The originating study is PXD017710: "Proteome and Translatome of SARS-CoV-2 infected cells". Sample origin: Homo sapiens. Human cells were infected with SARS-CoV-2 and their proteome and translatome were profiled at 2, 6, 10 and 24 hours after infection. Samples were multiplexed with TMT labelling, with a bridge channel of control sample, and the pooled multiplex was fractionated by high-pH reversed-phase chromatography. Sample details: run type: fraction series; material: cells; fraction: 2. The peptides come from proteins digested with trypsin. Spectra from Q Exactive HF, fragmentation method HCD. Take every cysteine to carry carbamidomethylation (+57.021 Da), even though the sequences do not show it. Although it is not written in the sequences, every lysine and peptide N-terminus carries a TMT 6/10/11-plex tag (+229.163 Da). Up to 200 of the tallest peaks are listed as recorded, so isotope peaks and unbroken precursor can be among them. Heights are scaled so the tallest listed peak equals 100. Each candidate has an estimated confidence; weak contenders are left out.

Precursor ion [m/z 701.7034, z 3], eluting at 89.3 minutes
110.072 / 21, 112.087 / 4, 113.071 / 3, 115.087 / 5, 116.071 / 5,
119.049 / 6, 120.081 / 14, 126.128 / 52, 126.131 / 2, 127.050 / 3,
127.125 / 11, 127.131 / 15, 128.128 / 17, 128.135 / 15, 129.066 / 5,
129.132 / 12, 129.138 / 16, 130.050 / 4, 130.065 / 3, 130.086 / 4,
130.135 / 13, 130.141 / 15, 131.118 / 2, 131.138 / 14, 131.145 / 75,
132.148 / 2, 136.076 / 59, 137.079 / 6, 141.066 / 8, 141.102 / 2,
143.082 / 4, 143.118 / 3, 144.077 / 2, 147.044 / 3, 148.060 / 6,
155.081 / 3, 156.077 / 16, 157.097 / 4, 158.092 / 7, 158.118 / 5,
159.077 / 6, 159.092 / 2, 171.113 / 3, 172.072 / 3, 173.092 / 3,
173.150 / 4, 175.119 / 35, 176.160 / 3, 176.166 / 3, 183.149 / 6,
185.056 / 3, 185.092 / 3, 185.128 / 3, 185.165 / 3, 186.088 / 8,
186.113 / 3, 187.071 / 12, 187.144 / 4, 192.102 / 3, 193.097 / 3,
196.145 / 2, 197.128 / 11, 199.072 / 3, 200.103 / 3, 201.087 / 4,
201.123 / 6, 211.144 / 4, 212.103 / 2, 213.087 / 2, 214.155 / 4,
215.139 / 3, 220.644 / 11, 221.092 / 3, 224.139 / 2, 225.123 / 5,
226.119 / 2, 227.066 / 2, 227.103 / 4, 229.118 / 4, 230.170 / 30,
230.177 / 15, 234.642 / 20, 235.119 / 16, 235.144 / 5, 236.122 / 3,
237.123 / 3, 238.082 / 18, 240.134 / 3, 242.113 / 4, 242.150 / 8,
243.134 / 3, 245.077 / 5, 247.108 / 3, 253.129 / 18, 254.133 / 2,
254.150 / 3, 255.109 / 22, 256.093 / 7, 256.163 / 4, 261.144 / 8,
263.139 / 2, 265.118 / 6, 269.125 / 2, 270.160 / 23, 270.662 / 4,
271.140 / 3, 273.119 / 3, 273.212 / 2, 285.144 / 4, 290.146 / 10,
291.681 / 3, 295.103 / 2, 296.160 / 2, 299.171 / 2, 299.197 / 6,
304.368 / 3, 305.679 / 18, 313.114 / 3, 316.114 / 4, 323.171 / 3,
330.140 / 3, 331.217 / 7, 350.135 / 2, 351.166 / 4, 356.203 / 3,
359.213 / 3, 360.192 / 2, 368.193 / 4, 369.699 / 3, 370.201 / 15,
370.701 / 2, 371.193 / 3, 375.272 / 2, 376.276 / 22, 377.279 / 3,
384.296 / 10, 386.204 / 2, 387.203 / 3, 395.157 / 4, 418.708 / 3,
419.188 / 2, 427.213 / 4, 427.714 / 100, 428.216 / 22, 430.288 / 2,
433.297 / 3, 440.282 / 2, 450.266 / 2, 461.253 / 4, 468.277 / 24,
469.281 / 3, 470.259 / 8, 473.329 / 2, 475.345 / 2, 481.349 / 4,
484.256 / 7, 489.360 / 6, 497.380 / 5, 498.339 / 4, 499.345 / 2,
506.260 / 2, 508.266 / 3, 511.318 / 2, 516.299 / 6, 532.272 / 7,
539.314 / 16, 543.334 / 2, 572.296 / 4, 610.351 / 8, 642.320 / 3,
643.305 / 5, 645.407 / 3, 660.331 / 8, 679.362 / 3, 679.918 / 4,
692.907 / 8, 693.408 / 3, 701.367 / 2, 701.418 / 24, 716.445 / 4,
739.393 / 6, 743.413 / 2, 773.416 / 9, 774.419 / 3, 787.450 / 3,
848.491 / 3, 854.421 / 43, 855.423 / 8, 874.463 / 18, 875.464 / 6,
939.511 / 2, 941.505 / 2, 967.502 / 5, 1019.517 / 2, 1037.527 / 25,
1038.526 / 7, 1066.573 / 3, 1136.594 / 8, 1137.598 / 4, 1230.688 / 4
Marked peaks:
- 110.072: immonium H
- 112.087: immonium R-NH3
- 115.087: int(AA-CO)
- 126.128: tag reporter
- 126.131: tag reporter
- 127.125: tag reporter
- 127.131: tag reporter
- 128.128: tag reporter
- 128.135: tag reporter
- 129.132: tag reporter
- 129.138: tag reporter
- 130.135: tag reporter
- 130.141: tag reporter
- 131.138: tag reporter
- 131.145: tag reporter
- 132.148: tag reporter M+1
- 136.076: immonium Y
- 137.079: immonium Y M+1
- 143.082: int(AA)
- 158.092: y1-NH3
- 173.092: int(AE-CO)
- 175.119: y1
- 187.144: int(TL-CO)
- 197.128: int(TL-H2O)
- 201.087: int(AE)
- 201.123: int(DI-CO)
- 214.155: int(LQ-CO)
- 215.139: int(TL)
- 225.123: int(LE-H2O)
- 227.066: int(ED-H2O)
- 229.118: int(DI)
- 230.170: tag ion
- 234.642: b2^2+
- 235.144: int(VY-CO)
- 237.123: int(YT-CO)
- 242.150: int(LQ)
- 243.134: int(LE)
- 245.077: int(ED)
- 247.108: int(YT-H2O)
- 263.139: int(VY)
- 265.118: int(YT)
- 270.160: b3^2+
- 270.662: b3^2+ M+1
- 273.119: y2-NH3
- 290.146: y2
- 305.679: b4^2+
- 316.114: int(AED)
- 331.217: b1
- 370.201: b5^2+
- 370.701: b5^2+ M+1
- 371.193: int(QLE)
- 418.708: b6-H2O^2+
- 419.188: y3
- 427.714: b6^2+
- 428.216: b6^2+ M+1
- 440.282: a2
- 450.266: b2-H2O
- 468.277: b2
- 469.281: b2 M+1
- 484.256: b7^2+
- 506.260: int(YTLQ)
- 511.318: a3
- 532.272: y4
- 539.314: b3
- 610.351: b4
- 642.320: y5-H2O
- 643.305: y5-NH3
- 660.331: y5
- 739.393: b5
- 773.416: y6
- 774.419: y6 M+1
- 854.421: b6
- 855.423: b6 M+1
- 874.463: y7
- 875.464: y7 M+1
- 939.511: a7
- 967.502: b7
- 1019.517: y8-H2O
- 1037.527: y8
- 1038.526: y8 M+1
- 1066.573: b8
- 1136.594: y9
- 1137.598: y9 M+1
Best hit: THAAEDIVYTLQLEDR
ID confidence: 0.99
Other candidates: none
Modified residues: only the fixed ones
Chemical formula: C89[13C]4H148N23[15N]O31
Monoisotopic mass: 2102.0847 Da
Precursor error: +1.7 ppm
Matched intensity: 64%
Bonds covered: 15 of 15
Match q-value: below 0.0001
Protein: Fibronectin type III domain-containing protein 3B (FNDC3B, Q53EP0)
Location: 985-1000
Species: Homo sapiens
Precursor neutral mass: 2102.088 Da
Stretches of unproven order: none